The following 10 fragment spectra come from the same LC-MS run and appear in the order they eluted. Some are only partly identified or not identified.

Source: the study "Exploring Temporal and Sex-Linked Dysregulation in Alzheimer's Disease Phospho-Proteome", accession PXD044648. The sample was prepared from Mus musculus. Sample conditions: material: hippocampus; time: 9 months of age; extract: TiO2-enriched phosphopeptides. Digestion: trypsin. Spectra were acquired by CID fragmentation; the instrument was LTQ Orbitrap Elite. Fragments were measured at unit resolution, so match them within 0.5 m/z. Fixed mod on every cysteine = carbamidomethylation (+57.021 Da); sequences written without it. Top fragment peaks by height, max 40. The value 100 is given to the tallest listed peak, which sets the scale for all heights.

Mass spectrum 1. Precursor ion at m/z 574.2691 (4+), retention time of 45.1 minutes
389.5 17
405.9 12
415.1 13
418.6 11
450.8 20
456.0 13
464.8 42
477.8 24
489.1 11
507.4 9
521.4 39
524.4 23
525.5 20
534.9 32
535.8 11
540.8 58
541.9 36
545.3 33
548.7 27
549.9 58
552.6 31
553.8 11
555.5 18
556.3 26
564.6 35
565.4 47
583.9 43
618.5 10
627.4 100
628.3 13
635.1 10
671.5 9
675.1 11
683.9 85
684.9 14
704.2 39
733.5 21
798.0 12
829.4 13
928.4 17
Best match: SPERTEEVLSPDGSPSKS(ph)PSK
Reliability: 40%
Other contenders: SPERTEEVLSPDGS(ph)PSKSPSK - 25%; SPERTEEVLSPDGSPS(ph)KSPSK - 15%; SPERTEEVLSPDGSPSKSPS(ph)K - 5%
Peak assignments (first sequence):
ion	m/z
y7++	405.9
b7++	415.1
b8++	464.8
y9++	477.8
b9++	521.4
y11-H3PO4++ or y10++	534.9
p-H3PO4++++	549.9
b10++	564.6
y11++	583.9
y12++	627.4
y13-H3PO4++	635.1
y13++	683.9
y19+++	704.2
y14++	733.5
y15++	798.0
b7	829.4
b8	928.4

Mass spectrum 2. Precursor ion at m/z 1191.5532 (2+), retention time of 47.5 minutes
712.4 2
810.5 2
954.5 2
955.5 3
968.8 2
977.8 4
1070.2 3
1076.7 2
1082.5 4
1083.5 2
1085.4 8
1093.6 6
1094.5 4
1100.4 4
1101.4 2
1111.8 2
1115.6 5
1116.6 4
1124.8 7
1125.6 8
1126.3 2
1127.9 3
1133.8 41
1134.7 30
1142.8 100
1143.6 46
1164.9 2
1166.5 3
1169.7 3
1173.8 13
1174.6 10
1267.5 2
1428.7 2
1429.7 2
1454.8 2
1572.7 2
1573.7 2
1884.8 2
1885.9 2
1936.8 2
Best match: DKTESVTSGPLSPEGSPSKS(ph)PSK
Reliability: 70%
Other contenders: DKTESVTSGPLSPEGSPSKSPS(ph)K - 15%; none of these - 15%
Peak assignments (first sequence):
ion	m/z
y7-H3PO4	712.4
y9	954.5
b20-H3PO4++	977.8
y11-H3PO4	1082.5
y22-H3PO4++	1085.4
b11	1115.6
y22++	1133.8
p-H3PO4++	1142.8
y12-H3PO4	1169.7
b14	1428.7
b14 M+1	1429.7
b16	1572.7
b16 M+1	1573.7
b19	1884.8
b19 M+1	1885.9

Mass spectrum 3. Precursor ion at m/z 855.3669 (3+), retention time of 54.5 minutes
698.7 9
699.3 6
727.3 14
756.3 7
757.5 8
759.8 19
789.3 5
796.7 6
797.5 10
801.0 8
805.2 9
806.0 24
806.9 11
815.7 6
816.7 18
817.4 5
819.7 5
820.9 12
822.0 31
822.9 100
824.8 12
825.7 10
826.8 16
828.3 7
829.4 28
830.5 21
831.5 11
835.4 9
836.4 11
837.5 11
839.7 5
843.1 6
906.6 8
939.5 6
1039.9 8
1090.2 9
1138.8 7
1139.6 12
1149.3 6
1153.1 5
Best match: TGEPSPPHDVLHEPPDTVS(ph)DDDK
Reliability: 30%
Other contenders: TGEPSPPHDVLHEPPDT(ph)VSDDDK - 15%; TGEPS(ph)PPHDVLHEPPDTVSDDDK - 10%; none of these - 45%
Peak assignments (first sequence):
ion	m/z
b13++ or y18+++	698.7
y20+++	759.8
p-H3PO4+++	822.9
y20-H3PO4++ or y19++	1090.2

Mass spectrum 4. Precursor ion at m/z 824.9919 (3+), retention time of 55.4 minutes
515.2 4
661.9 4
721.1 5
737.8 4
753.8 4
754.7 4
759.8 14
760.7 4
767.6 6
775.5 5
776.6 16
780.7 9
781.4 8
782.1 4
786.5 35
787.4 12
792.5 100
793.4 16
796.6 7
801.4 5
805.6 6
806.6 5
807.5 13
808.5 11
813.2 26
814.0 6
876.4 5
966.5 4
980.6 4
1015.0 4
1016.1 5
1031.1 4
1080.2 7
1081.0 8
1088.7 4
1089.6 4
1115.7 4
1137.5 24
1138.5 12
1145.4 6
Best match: IAELEEERS(ph)QGSTSNS(ph)DWM(ox)K
Reliability: 25%
Other contenders: IAELEEERS(ph)QGSTS(ph)NSDWM(ox)K - 15%; IAELEEERSQGS(ph)TSNS(ph)DWM(ox)K - 10%; IAELEEERS(ph)QGS(ph)TSNSDWM(ox)K - 10%; none of these - 40%
Peak assignments (first sequence):
ion	m/z
b11++	661.9
y13-H3PO4++ or y19-H2O+++	781.4
a7	786.5
p-H3PO4+++	792.5
b15-H3PO4++	807.5
y6	876.4
y8-H3PO4	966.5
b9	1137.5
b9 M+1	1138.5

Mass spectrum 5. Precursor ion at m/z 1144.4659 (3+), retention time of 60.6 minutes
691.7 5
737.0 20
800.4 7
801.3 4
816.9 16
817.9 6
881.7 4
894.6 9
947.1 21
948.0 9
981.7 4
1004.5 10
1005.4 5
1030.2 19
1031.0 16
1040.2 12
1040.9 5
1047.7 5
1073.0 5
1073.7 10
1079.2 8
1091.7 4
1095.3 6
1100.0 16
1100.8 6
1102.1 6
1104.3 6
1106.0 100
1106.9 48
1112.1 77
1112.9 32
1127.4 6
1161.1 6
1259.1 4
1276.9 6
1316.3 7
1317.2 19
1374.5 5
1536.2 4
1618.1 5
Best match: VPTEEEDGS(ph)SLEADMECPNQRPTESSDVDK
Reliability: 45%
Other contenders: VPTEEEDGSS(ph)LEADMECPNQRPTESSDVDK - 35%; VPT(ph)EEEDGSSLEADMECPNQRPTESSDVDK - 5%
Peak assignments (first sequence):
ion	m/z
y13++ or y19+++	737.0
b7	800.4
b7 M+1	801.3
y14++	816.9
y15++	881.7
y16++	947.1
y17++	1004.5
y18++	1040.2
p-H3PO4+++	1112.1
y20++	1161.1
b27++	1536.2

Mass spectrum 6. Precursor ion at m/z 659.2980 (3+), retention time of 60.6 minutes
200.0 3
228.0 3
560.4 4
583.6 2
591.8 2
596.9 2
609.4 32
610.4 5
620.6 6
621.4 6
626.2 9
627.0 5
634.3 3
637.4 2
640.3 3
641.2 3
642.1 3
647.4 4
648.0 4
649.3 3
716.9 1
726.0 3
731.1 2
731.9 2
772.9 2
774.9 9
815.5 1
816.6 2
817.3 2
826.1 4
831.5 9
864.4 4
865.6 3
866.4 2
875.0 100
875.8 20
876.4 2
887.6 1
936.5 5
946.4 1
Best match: NISLSS(ph)EEEAEGLAGHPR
Reliability: 55%
Other contenders: NISLS(ph)SEEEAEGLAGHPR - 35%
Peak assignments (first sequence):
ion	m/z
b2	228.0
b11-H2O++	626.2
y12++	648.0
y14-H3PO4++	726.0
y14++	774.9
y16-H3PO4++	826.1
y15++	831.5
y16++	875.0

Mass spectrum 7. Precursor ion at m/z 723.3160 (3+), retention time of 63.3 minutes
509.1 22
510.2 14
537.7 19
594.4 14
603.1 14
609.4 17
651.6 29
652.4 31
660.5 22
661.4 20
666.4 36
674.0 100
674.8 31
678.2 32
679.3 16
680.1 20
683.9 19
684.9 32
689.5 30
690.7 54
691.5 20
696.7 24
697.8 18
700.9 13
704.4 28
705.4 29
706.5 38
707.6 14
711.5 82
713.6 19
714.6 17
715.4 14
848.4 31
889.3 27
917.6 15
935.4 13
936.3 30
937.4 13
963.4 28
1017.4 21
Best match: ERHNS(ph)VECLDGLDDISTK
Reliability: 90%
Other contenders: n/a
Peak assignments:
ion	m/z
b9-H2O++	594.4
b9++	603.1
y6	678.2
y6 M+1	679.3
b11++	689.5
p-H3PO4+++	690.7
b12-H3PO4++	696.7
b5	704.4
b6-H3PO4	705.4
y8	848.4
b15++	917.6
y9	963.4

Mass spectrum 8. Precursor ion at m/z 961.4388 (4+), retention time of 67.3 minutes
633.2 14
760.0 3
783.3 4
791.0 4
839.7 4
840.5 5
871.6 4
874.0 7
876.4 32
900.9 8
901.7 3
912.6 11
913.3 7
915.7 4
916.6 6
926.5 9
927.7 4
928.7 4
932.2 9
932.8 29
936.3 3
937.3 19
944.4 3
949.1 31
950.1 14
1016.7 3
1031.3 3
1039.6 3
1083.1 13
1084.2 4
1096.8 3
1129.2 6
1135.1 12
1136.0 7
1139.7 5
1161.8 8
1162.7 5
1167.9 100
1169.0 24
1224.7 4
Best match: ATAVPDSLCKT(ph)PEDIST(ph)PPEGTKPCLQTPVTSER
Reliability: 20%
Other contenders: ATAVPDSLCKT(ph)PEDISTPPEGTKPCLQT(ph)PVTSER - 10%; ATAVPDS(ph)LCKTPEDIST(ph)PPEGTKPCLQTPVTSER - 10%; ATAVPDSLCKT(ph)PEDISTPPEGTKPCLQTPVTS(ph)ER - 10%; none of these - 50%
Peak assignments (first sequence):
ion	m/z
y17+++	633.2
b14++	783.3
b15-H3PO4++	791.0
y16++	900.9
p-H3PO4++++	937.3
y17++	949.1
y18++	1039.6
y19++	1083.1
y20++	1139.7
y30+++	1167.9
b11	1224.7

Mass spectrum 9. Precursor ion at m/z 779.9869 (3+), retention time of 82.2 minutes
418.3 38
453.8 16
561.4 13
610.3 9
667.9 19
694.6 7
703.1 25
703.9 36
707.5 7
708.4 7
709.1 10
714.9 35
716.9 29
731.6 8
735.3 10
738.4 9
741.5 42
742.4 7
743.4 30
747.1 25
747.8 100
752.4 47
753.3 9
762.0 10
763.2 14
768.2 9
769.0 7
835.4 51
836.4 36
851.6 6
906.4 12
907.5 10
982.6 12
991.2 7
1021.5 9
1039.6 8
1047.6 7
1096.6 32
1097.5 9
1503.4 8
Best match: HYT(ph)VGS(ph)YDSFDAPSDYIIK
Reliability: 25%
Other contenders: HYTVGS(ph)YDS(ph)FDAPSDYIIK - 15%; HY(ph)TVGS(ph)YDSFDAPSDYIIK - 10%; HYTVGS(ph)Y(ph)DSFDAPSDYIIK - 10%; none of these - 40%
Peak assignments (first sequence):
ion	m/z
y7++	418.3
y8++	453.8
b10-H3PO4++	610.3
b11-H3PO4++	667.9
b12-H3PO4++	703.1
b11++	716.9
y6	738.4
b12-H2O++	743.4
p-H3PO4+++	747.8
b12++	752.4
y7	835.4
y8	906.4
b17-H3PO4++	991.2
y9	1021.5
b18-H3PO4++	1047.6
b18++	1096.6
b12	1503.4

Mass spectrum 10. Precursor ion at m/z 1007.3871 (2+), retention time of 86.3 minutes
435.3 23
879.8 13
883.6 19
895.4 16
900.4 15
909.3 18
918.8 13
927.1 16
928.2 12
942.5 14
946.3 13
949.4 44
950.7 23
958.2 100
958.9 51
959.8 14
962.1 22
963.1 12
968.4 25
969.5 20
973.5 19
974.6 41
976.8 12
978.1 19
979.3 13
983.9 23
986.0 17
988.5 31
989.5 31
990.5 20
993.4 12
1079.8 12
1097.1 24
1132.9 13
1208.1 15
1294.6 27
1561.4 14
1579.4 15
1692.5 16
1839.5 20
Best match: (ac)-AMGS(ph)GGAGS(ph)EQEDTVLFR
Reliability: 65%
Other contenders: (ac)-AMGS(ph)GGAGSEQEDT(ph)VLFR - 20%; (ac)-AMGSGGAGS(ph)EQEDT(ph)VLFR - 5%
Peak assignments (first sequence):
ion	m/z
y3	435.3
b10-H3PO4	909.3
p-H3PO4++	958.2
y8-H2O	989.5
y8-H2O M+1	990.5
b15-H2O	1561.4
b15	1579.4
b16	1692.5
b17	1839.5